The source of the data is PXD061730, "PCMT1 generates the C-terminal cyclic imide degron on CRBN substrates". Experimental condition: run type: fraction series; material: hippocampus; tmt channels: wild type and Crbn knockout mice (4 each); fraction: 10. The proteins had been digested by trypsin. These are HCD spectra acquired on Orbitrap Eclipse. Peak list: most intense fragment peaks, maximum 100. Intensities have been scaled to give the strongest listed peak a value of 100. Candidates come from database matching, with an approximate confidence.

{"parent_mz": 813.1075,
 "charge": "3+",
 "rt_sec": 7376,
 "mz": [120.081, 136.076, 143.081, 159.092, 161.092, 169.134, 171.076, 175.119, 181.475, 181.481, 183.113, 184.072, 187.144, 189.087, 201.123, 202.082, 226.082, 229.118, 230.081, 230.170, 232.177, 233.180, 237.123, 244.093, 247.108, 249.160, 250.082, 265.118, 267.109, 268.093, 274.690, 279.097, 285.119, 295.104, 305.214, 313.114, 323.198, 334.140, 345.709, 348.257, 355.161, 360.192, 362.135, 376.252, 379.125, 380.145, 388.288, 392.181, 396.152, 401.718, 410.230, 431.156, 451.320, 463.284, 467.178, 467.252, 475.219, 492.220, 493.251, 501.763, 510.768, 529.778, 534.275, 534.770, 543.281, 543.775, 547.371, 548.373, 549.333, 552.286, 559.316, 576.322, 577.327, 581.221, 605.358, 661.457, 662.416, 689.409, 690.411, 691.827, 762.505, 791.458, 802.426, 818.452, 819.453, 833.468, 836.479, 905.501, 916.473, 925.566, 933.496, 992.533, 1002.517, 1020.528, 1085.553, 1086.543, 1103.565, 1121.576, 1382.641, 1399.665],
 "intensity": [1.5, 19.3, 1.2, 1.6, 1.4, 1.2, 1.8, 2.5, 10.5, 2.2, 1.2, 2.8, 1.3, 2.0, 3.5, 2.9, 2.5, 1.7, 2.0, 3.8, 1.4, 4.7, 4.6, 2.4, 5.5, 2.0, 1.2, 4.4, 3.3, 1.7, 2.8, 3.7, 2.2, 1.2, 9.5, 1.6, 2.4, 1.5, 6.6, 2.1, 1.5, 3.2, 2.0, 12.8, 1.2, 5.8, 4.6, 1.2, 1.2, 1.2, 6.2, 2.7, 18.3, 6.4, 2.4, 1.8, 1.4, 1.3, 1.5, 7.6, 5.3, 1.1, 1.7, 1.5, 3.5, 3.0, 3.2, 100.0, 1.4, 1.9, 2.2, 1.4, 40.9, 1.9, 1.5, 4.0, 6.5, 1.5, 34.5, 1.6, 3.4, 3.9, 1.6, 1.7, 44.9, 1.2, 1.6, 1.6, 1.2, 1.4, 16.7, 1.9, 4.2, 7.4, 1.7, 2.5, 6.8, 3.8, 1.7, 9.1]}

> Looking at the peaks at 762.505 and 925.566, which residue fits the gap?
The spacing comes out at 163.061. That corresponds to tyrosine (Y), residue mass 163.063.

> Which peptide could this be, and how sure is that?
{"[TMTpro]-ASNLENSTYDLYTIPK[TMTpro]": "secure"}

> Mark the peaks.
136.076: Imm-Y
161.092: int ST-CO
171.076: int ST-H2O
184.072: int SN-H2O
189.087: int ST
201.123: int DL-CO
202.082: int SN
226.082: int EN-H2O
229.118: int DL
237.123: int TY-CO
244.093: int EN
247.108: int TY-H2O
265.118: int TY
274.690: y2^2+
279.097: int YD
305.214: whole tag
348.257: a1
362.135: int TYD-H2O
376.252: b1
380.145: int TYD
392.181: int YDL
451.320: y1
463.284: b2
467.178: int STYD
548.373: y2
549.333: a3
559.316: b3-H2O
577.327: b3
661.457: y3
662.416: a4
690.411: b4
762.505: y4
791.458: a5
802.426: b5-NH3
819.453: b5
905.501: a6
916.473: b6-NH3
925.566: y5
933.496: b6
992.533: a7
1002.517: b7-H2O
1020.528: b7
1103.565: b8-H2O
1121.576: b8
1382.641: b10-NH3
1399.665: b10

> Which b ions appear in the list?
b1, b2, b3, b4, b5, b6, b7, b8 and b10.

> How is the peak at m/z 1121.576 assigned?
The peak at m/z 1121.576 is b8: the first 8 residues (ASNLENST), charge 1+.

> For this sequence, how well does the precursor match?
m/z calculated: 813.1084. Resulting error: -1.1 ppm.